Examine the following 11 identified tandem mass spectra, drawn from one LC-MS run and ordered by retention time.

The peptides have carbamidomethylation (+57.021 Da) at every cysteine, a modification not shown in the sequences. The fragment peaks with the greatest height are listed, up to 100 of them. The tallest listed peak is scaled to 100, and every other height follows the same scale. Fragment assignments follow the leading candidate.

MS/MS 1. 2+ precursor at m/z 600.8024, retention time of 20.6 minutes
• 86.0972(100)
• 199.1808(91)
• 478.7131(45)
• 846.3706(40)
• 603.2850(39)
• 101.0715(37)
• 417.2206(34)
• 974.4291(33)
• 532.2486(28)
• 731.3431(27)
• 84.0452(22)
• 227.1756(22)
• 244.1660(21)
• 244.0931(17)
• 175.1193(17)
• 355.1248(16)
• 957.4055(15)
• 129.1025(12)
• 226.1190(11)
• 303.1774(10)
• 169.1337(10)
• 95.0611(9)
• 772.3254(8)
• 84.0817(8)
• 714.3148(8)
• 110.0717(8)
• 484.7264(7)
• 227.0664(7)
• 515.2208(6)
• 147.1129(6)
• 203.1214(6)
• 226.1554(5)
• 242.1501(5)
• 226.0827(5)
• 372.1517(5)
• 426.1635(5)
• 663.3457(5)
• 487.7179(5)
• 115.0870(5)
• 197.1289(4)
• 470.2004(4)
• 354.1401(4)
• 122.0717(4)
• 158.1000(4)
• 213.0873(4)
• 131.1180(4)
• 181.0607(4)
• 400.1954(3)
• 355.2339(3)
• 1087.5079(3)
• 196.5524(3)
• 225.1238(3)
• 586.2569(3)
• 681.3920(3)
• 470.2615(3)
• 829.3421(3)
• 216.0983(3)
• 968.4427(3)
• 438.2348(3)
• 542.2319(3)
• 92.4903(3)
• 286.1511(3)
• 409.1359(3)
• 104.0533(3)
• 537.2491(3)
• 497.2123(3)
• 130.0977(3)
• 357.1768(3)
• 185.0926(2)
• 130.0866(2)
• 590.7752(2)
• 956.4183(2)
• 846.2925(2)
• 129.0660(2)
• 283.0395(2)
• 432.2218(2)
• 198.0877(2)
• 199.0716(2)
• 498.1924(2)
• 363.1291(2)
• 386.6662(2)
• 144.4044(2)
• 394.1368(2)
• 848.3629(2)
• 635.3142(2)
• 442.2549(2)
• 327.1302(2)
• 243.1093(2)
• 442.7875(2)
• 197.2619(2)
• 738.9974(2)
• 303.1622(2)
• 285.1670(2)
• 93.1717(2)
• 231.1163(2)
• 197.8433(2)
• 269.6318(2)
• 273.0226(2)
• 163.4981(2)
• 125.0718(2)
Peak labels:
175.1193: y1 +R
303.1774: y2 +Q
417.2206: y3 +N
532.2486: y4 +D
603.2850: y5 +A
731.3431: y6 +Q
846.3706: y7 +D
974.4291: y8 +Q
487.7179: y8++
1087.5079: y9 +I
227.1756: b2 +LI
355.2339: b3 +Q
470.2615: b4 +D
285.1670: y2-H2O
286.1511: y2-NH3
400.1954: y3-NH3
515.2208: y4-NH3
586.2569: y5-NH3
714.3148: y6-NH3
829.3421: y7-NH3
956.4183: y8-H2O
957.4055: y8-NH3
478.7131: y8-H2O++
199.1808: a2
216.0983: internal QD-CO
242.1501: internal IQ
243.1093: internal NQ
244.0931: internal QD
357.1768: internal IQD
372.1517: internal QDQ
84.0452: imm. Q-NH3
86.0972: imm. L/I
101.0715: imm. Q
Peptide matches:
  LIQDQADNQR [0.99]

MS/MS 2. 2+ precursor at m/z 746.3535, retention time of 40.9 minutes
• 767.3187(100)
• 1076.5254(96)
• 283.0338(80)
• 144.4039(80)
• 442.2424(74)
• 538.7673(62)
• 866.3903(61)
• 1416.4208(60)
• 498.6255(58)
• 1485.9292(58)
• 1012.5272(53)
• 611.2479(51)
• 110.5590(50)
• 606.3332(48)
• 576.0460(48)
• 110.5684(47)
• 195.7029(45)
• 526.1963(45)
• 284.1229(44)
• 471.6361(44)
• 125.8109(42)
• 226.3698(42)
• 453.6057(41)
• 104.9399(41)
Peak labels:
767.3187: y6
866.3903: y7 +V
1076.5254: y9 +PL
538.7673: y9++
1012.5272: y9-CH4SO
284.1229: b3-H2O
Peptide matches:
  EATNPLVM[Oxidation]QEESK [0.90]

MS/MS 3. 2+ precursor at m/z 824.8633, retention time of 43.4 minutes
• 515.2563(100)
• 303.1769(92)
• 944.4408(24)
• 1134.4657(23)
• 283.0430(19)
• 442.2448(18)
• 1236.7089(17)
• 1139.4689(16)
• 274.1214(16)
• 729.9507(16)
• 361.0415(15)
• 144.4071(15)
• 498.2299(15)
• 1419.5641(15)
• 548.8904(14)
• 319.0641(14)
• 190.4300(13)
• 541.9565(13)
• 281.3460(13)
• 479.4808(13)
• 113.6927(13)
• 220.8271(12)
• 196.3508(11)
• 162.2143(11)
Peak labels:
303.1769: y2 +QR
515.2563: y4 +PD
944.4408: y9
274.1214: b2 +IC
1134.4657: b10
498.2299: y4-NH3
Peptide matches:
  ICYHMGSVADPDQR [0.90]

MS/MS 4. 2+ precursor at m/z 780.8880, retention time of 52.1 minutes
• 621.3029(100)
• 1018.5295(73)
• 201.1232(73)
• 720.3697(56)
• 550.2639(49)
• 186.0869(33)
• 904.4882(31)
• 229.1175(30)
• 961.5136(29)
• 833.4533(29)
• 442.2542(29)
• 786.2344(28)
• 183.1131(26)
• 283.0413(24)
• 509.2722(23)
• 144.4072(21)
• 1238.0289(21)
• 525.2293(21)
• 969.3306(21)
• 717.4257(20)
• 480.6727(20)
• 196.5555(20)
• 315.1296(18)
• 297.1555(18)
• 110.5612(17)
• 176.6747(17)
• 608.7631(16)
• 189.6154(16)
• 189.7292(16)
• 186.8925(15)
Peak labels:
550.2639: y5
621.3029: y6 +A
720.3697: y7 +V
833.4533: y8 +L
904.4882: y9 +A
961.5136: y10 +G
1018.5295: y11 +G
229.1175: b2 +EV
525.2293: b5-H2O
201.1232: a2
186.0869: internal AN
315.1296: internal ANE
Peptide matches:
  EVANEGGALVAGCVSK [0.99]

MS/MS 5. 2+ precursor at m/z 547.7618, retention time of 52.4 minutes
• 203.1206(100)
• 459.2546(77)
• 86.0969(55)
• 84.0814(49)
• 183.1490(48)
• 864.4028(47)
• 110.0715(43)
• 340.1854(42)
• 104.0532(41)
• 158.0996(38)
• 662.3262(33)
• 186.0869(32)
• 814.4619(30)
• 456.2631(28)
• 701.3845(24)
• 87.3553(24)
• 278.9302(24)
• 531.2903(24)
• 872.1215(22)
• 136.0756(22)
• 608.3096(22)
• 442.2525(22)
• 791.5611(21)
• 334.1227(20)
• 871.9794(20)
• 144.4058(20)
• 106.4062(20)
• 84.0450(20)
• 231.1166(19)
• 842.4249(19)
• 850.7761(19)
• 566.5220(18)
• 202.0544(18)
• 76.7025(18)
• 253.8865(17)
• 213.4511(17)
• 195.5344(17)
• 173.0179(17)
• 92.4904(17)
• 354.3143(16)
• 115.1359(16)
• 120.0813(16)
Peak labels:
531.2903: y4
662.3262: y5 +M
864.4028: y7 +AM
231.1166: b2 +MV
203.1206: a2
334.1227: internal AMM
84.0450: imm. E-H2O
104.0532: imm. M
Peptide matches:
  MVAMMVQER [0.90]

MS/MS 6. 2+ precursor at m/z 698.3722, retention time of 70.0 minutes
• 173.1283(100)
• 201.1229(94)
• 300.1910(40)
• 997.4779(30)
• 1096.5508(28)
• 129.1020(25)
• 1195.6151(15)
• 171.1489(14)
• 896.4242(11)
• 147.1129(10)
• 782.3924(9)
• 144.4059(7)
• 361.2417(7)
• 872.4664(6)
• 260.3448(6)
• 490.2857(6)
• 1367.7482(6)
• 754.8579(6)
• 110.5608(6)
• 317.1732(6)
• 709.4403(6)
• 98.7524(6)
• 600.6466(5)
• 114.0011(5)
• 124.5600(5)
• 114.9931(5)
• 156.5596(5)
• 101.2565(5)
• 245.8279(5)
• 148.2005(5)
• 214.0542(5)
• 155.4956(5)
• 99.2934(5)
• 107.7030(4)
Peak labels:
147.1129: y1 +K
361.2417: y3 +TI
490.2857: y4 +E
782.3924: y6 +YE
896.4242: y7 +N
997.4779: y8 +T
1096.5508: y9 +V
1195.6151: y10 +V
201.1229: b2 +SI
300.1910: b3 +V
129.1020: y1-H2O
173.1283: a2
Peptide matches:
  SIVVTNYEETIK [0.99]

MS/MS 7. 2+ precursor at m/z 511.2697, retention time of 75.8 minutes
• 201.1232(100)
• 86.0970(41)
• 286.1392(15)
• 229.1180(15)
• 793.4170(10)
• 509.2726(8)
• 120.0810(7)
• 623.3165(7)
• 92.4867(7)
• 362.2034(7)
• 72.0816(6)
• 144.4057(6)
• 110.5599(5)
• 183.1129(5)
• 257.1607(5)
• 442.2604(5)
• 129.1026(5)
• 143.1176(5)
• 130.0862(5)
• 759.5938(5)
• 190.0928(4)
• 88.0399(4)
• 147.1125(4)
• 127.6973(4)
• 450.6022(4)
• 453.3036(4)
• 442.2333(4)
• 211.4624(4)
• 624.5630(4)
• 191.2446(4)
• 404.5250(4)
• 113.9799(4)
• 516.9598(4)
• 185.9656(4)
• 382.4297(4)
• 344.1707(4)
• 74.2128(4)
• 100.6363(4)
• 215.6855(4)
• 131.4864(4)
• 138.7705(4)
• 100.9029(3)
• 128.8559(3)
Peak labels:
147.1125: y1 +K
362.2034: y3 +SQ
509.2726: y4 +F
623.3165: y5 +N
793.4170: y7 +GL
229.1180: b2 +DL
286.1392: b3 +G
129.1026: y1-H2O
130.0862: y1-NH3
257.1607: y2-H2O
88.0399: a1
201.1232: a2
86.0970: imm. L/I
120.0810: imm. F
Peptide matches:
  DLGLNFSQK [0.99]

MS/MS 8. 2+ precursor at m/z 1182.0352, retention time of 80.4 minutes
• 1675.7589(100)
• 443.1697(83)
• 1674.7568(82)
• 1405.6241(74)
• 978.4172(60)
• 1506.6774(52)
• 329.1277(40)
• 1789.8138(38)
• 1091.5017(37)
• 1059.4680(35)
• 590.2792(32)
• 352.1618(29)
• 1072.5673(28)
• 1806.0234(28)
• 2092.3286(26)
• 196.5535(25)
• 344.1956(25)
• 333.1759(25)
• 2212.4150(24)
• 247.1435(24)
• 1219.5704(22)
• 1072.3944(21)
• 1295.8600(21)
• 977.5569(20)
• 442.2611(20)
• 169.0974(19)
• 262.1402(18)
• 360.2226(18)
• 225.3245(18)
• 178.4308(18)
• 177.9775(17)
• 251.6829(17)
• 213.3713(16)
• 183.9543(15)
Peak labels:
262.1402: y2 +DK
333.1759: y3 +A
590.2792: y5 +QE
978.4172: y8 +CEV
1091.5017: y9 +I
1219.5704: y10 +Q
1405.6241: y12 +GE
1506.6774: y13 +T
247.1435: b2 +VF
344.1956: b3 +P
329.1277: internal PAC
443.1697: internal PACN
Peptide matches:
  VFPACNPATGEQICEVQEADK [0.99]

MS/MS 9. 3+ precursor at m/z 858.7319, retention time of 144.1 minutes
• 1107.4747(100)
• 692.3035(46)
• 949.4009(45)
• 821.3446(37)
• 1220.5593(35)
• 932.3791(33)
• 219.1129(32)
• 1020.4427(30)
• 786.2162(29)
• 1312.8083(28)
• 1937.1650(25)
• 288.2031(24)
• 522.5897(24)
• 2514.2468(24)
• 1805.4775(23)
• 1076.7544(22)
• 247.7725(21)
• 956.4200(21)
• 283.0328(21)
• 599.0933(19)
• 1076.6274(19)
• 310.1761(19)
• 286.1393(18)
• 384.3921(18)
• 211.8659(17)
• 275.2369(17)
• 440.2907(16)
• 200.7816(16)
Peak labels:
288.2031: y2 +LR
692.3035: y5 +CDE
821.3446: y6 +E
949.4009: y7 +Q
1020.4427: y8 +A
1107.4747: y9 +S
1220.5593: y10 +L
956.4200: b8
932.3791: y7-NH3
286.1393: internal LDG
Peptide matches:
  YMQDGYVVLDGLLSAQECDELR [0.90]

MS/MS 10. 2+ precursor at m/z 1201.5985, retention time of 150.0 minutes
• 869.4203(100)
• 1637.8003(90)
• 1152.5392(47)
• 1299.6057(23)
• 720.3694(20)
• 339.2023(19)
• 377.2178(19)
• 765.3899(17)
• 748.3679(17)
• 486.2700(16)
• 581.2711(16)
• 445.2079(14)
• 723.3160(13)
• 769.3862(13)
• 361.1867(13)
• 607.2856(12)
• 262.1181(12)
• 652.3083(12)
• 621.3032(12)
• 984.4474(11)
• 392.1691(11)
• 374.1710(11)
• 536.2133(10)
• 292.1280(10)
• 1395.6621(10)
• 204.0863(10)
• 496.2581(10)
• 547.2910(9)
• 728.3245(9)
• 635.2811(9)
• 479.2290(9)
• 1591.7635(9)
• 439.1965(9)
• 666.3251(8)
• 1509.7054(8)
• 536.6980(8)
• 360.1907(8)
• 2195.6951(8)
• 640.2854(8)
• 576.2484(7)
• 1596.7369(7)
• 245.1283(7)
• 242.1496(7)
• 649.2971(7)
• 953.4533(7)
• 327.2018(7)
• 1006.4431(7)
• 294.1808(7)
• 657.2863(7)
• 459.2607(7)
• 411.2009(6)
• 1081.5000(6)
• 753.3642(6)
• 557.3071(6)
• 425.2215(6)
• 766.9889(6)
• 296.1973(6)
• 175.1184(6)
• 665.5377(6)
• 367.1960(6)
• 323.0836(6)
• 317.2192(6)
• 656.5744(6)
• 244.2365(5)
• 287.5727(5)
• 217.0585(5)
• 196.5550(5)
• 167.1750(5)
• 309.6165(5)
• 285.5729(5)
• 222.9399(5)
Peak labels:
294.1808: y2 +FK
425.2215: y3 +M
496.2581: y4 +A
869.4203: y7 +PFE
984.4474: y8 +D
1152.5392: y10 +PA
1299.6057: y11 +F
1637.8003: y14 +PLQ
242.1496: b3 +LAG
666.3251: b6 +YFN
765.3899: b7 +V
479.2290: y4-NH3
607.2856: y5-H2O
649.2971: b6-NH3
748.3679: b7-NH3
245.1283: internal FP
262.1181: internal FN
292.1280: internal AGY
339.2023: internal PLQ
361.1867: internal FNV
374.1710: internal PFE
439.1965: internal AGYF
445.2079: internal PFEA
486.2700: internal PLQF
576.2484: internal PFEAM
657.2863: internal PADPFE
723.3160: internal PFEAMF
Peptide matches:
  LAGYFNVPLQFPADPFEAMFK [0.99]

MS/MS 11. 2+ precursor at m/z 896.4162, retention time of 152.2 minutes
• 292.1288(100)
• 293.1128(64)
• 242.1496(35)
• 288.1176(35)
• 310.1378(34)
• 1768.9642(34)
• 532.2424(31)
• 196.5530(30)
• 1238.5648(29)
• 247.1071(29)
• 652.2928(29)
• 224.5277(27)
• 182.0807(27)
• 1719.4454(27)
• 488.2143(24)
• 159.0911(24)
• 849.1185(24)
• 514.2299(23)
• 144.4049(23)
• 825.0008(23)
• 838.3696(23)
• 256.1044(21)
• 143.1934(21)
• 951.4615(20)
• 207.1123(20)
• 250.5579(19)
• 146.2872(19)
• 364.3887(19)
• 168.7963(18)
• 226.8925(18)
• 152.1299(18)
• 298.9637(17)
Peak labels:
182.0807: y1 +Y
310.1378: y2 +Q
652.2928: b6
838.3696: b7 +W
951.4615: b8 +I
1238.5648: b11 +ADT
292.1288: y2-H2O
293.1128: y2-NH3
288.1176: internal ADT
159.0911: imm. W
Peptide matches:
  TSSFTQWIADTMLQY [0.90]

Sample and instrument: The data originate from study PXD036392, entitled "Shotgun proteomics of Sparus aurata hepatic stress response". The sample is from Sparus aurata. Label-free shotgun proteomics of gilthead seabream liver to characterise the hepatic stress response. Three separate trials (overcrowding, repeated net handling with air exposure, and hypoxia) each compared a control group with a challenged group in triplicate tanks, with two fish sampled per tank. Sample details: material: liver; trial: net handling; time: 45 days. Peptides were generated by digestion with trypsin. Spectrometer: Q Exactive.